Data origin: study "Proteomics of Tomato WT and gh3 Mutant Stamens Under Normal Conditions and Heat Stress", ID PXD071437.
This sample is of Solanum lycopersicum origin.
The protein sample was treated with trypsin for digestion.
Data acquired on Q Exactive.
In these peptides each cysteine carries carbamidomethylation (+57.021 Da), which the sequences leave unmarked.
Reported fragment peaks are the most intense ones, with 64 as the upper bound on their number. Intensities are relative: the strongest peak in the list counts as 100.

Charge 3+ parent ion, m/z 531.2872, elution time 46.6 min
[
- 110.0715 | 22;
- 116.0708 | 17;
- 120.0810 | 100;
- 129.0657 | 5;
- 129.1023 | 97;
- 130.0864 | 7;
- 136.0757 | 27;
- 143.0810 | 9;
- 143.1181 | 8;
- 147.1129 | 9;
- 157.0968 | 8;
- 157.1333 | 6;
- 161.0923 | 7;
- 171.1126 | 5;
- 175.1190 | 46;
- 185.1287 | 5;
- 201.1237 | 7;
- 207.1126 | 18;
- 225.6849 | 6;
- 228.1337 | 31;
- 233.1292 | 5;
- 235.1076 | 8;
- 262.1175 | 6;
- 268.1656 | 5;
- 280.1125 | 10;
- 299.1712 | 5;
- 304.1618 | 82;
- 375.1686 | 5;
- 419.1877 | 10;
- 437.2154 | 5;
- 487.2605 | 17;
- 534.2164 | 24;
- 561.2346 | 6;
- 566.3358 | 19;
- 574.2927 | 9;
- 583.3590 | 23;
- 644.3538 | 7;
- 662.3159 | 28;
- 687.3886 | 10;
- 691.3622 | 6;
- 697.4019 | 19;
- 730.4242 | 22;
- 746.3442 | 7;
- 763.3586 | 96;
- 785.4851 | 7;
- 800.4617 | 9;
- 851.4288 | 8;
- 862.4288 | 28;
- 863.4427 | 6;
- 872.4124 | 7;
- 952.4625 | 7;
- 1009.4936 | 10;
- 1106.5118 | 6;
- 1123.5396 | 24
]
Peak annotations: 175.1190 y1 +R | 304.1618 y2 +E | 419.1877 y3 +D | 534.2164 y4 +D | 662.3159 y5 +K | 763.3586 y6 +T | 862.4288 y7 +V | 1009.4936 y8 +F | 1123.5396 y9 +N | 583.3590 b6 | 730.4242 b7 +F | 1106.5118 y9-NH3 | 268.1656 b3-NH3 | 566.3358 b6-NH3 | 129.1023 internal-GV-CO | 143.1181 internal-VA-CO | 157.0968 internal-GV | 157.1333 internal-AI-CO | 171.1126 internal-VA | 185.1287 internal-AI | 201.1237 internal-VT | 228.1337 internal-IN | 262.1175 internal-NF | 299.1712 internal-AIN | 120.0810 imm(F)
Plausible peptides:
1) KGVAINFVTKDDER (99%)
PTMs: none | Theoretical neutral mass: 1590.8366 Da | Mass error: +2.0 ppm | Explained intensity: 71% | Backbone bonds with an ion: 9 of 13 | Observed mass: 1590.840 Da